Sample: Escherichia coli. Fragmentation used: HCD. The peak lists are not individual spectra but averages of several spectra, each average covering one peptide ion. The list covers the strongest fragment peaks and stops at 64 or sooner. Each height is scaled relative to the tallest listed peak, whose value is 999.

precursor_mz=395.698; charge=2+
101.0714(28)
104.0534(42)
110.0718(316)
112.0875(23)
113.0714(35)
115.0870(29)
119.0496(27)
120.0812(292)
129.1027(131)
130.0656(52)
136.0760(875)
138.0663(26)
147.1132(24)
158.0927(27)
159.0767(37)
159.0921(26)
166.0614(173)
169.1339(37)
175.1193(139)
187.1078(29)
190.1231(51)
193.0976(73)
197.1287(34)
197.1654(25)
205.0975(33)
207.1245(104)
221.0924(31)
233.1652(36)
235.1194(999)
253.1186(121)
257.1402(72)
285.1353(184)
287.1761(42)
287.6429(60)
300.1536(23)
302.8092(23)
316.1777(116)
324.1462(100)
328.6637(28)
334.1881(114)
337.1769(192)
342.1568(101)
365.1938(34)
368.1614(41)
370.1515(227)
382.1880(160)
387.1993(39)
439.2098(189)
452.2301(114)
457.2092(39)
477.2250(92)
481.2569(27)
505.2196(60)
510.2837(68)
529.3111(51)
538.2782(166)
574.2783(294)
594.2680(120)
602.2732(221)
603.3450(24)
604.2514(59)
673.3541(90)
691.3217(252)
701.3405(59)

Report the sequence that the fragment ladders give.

A precursor at m/z 395.698 with charge 2+ means a neutral mass of 789.381 Da.

For the y series, read from the C-terminus and start from water plus a proton (19.018):
y2 253.1186: +234.1008 = a gap that could be A + Y, or F + S, or H + P
y4 457.2092: +204.0906 = a gap that could be F + G
y5 594.2680: +137.0588 = H
y6 691.3217: +97.0537 = P
Going from the last y ion to the whole peptide (MH+): 99.07 = V

b series, read from the N-terminus, beginning at a proton (1.007):
b2 197.1287: +196.1214 = a gap that could be P + V
b3 334.1881: +137.0594 = H
b4 481.2569: +147.0688 = F
b5 538.2782: +57.0213 = G
b6 701.3405: +163.0623 = Y
Delta (MH+ - H2O - last b): 71.04 = A

matched_peptide = VPHFGYA; calculated_mass = 789.381 Da.

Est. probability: 0.99
Fragment annotation:
253.1186	y2
457.2092	y4
594.2680	y5
691.3217	y6
197.1287	b2
334.1881	b3
481.2569	b4
538.2782	b5
701.3405	b6
316.1777	b3-H2O
169.1339	a2
510.2837	a5
673.3541	a6
342.1568	internal HFG
368.1614	internal FGY
382.1880	internal PHF
439.2098	internal PHFG
505.2196	internal HFGY
602.2732	internal PHFGY
110.0718	imm(H)
120.0812	imm(F)
136.0760	imm(Y)